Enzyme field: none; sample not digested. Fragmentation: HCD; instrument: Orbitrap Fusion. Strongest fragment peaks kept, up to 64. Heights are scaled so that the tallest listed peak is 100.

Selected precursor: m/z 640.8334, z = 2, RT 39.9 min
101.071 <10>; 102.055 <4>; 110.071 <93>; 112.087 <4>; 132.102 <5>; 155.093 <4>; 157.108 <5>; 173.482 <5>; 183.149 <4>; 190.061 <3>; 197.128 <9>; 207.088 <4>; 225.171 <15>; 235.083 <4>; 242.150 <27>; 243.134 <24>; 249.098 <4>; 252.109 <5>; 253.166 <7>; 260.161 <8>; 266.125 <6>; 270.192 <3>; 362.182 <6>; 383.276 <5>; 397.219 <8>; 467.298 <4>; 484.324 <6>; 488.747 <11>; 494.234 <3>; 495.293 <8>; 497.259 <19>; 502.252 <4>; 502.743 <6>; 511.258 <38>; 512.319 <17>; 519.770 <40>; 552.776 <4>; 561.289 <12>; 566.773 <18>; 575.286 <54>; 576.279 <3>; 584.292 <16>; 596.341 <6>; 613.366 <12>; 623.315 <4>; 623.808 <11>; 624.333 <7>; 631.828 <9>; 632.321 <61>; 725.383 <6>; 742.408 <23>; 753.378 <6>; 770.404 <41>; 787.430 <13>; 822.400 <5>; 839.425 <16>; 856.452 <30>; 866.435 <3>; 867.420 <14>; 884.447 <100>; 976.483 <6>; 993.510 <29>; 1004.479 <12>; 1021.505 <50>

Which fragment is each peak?
Imm-Q	101.071
Imm-E	102.055
Imm-H	110.071
Imm-R-NH3	112.087
y1	132.102
y2-H2O	242.150
y2-NH3	243.134
NH internal	252.109
b2-NH3	253.166
y2	260.161
HQ internal	266.125
b2	270.192
b3	383.276
y3	397.219
a4	484.324
y4-NH3	494.234
b4-NH3	495.293
b8-H2O++	502.252
b8-NH3++	502.743
y4	511.258
b4	512.319
b9-NH3++	566.773
b9++	575.286
b5-NH3	624.333
p-H2O++	631.828
p-NH3++	632.321
a6	742.408
b6-NH3	753.378
b6	770.404
a7	856.452
b7-H2O	866.435
b7-NH3	867.420
b7	884.447
a8	993.510
b8-NH3	1004.479
b8	1021.505

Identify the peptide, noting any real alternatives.
1. RLLEEENHQL (confident)

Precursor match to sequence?
Taking 640.8333 as the calculated m/z, the error equals +0.1 ppm.